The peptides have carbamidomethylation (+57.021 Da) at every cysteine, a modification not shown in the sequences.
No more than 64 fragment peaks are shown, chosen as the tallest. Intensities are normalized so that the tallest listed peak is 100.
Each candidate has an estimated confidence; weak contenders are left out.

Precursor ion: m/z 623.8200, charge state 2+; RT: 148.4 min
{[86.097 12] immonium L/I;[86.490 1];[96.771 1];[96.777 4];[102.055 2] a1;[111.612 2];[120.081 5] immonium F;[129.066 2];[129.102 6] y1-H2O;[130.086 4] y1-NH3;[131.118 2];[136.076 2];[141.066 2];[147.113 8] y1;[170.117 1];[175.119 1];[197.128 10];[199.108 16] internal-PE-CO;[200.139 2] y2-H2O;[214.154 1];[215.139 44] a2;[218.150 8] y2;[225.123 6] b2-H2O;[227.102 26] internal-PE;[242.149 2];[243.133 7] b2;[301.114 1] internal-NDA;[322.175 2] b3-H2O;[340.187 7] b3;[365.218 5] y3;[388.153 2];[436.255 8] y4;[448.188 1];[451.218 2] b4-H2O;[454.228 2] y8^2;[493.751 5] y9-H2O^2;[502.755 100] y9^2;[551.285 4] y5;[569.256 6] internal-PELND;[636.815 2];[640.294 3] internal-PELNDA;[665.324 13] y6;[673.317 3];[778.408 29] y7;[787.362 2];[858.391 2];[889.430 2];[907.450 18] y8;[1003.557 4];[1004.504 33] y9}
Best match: ELPELNDAFAK
Assignment confidence: 99%
Modified residues: none | Formula: C56H87N13O19 | Theoretical neutral mass: 1245.6241 Da | Precursor error: +1.1 ppm | Intensity explained: 89% | Bond coverage: 9 of 10

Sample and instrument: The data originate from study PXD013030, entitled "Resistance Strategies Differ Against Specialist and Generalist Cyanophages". Sample details: organism: Synechococcus; treatment: cyanophage infection. Digested with trypsin. Acquired on Q Exactive with HCD.